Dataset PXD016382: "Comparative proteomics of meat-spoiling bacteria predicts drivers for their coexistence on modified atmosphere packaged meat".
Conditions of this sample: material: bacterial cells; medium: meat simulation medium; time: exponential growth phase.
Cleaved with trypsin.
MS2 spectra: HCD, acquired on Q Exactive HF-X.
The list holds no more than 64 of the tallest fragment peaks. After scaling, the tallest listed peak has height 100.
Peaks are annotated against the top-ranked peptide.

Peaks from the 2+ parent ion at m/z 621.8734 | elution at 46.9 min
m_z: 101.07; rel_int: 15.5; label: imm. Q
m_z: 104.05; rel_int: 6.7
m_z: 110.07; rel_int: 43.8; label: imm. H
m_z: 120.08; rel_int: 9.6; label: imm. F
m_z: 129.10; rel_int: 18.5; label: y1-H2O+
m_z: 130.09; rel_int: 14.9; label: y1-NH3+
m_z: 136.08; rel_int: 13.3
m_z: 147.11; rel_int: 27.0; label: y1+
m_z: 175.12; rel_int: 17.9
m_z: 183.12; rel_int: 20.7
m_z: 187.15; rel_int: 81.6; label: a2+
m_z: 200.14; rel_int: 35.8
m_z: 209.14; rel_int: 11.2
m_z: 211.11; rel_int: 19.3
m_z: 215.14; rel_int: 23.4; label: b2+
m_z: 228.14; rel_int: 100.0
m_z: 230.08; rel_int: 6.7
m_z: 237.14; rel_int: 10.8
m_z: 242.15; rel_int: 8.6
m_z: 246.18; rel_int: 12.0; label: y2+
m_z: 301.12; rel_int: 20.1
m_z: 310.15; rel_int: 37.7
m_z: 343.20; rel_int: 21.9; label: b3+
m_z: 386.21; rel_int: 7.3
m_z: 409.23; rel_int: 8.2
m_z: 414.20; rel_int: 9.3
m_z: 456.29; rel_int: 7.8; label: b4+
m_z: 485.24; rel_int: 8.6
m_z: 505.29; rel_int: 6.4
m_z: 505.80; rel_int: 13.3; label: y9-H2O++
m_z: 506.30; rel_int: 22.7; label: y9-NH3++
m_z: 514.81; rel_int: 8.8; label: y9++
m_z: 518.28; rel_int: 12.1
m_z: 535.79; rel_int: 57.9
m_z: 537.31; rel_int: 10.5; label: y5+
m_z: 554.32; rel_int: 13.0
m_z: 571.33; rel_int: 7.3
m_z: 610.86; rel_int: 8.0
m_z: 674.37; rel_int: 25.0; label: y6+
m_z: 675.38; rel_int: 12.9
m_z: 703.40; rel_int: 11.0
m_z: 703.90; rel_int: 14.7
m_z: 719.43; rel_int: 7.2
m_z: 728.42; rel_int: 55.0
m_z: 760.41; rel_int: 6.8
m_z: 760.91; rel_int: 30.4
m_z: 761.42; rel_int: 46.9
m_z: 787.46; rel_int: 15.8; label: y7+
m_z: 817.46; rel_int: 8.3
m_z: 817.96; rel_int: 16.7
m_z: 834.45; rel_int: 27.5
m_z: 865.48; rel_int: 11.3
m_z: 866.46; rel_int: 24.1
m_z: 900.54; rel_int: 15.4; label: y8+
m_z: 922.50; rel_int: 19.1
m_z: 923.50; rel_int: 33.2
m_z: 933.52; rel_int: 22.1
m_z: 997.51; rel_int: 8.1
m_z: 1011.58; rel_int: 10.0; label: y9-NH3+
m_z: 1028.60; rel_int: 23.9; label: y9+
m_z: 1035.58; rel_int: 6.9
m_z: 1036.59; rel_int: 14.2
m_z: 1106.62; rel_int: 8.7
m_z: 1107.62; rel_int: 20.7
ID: TIQLIHSFGVK (99%)
Modifications: none; Mass error: +15.3 ppm; Explained intensity: 33%; Bond coverage: 7 of 10; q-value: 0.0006; Taxon: Brochothrix thermosphacta; Measured neutral mass: 1241.732 Da; Order not shown by the fragments: T1-I2, S7-G9